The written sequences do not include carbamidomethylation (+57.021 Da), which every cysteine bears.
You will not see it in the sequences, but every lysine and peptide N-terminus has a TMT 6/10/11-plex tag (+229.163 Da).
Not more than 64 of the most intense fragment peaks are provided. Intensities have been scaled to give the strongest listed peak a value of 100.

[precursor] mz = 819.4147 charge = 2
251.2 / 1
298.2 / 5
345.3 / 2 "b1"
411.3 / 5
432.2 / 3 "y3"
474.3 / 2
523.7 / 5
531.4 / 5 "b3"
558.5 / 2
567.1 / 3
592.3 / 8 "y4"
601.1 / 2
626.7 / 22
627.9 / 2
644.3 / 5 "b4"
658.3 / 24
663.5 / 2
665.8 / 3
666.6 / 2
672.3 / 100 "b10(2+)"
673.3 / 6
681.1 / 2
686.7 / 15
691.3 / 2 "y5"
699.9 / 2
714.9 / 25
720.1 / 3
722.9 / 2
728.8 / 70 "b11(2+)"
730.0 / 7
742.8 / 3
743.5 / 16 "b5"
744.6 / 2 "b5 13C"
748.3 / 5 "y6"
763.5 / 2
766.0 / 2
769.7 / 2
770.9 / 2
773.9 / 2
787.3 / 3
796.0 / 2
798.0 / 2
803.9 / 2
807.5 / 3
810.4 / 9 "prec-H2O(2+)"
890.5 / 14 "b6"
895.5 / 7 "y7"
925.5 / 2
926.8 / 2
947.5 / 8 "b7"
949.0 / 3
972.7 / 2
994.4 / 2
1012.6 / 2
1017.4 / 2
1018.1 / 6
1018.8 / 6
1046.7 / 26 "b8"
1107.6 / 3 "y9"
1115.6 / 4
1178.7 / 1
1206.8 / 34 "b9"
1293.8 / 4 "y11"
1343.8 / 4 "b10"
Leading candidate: DGELVFGVCHIY
Conf.: almost certain, 99%
Close rivals: nothing close
Molecular formula: C72[13C]4H113N16[15N]O21S; Calculated mass: 1636.8122 Da; Error: +1.6 ppm; Intensity explained: 63%; Protein match: Small subunit ribosomal protein S14e (PAPYR_1246, A0ABQ9YMN4); Residues: 32-43; Organism: Paratrimastix pyriformis; Peptide ends: one end was not made by the enzyme; Residues the ladder does not order: G2-E3

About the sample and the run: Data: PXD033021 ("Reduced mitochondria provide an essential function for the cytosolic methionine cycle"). Organism(s): Paratrimastix pyriformis. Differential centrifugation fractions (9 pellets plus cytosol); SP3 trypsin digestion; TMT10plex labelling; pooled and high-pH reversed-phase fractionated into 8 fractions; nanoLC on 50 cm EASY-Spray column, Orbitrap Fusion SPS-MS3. Sample details: material: cells; tmt channels: differential centrifugation subcellular fractions (LOPIT). The peptides come from proteins digested with trypsin. Mass spectrometer Orbitrap Fusion, fragmentation CID. Fragments were measured at unit resolution, so match them within 0.5 m/z.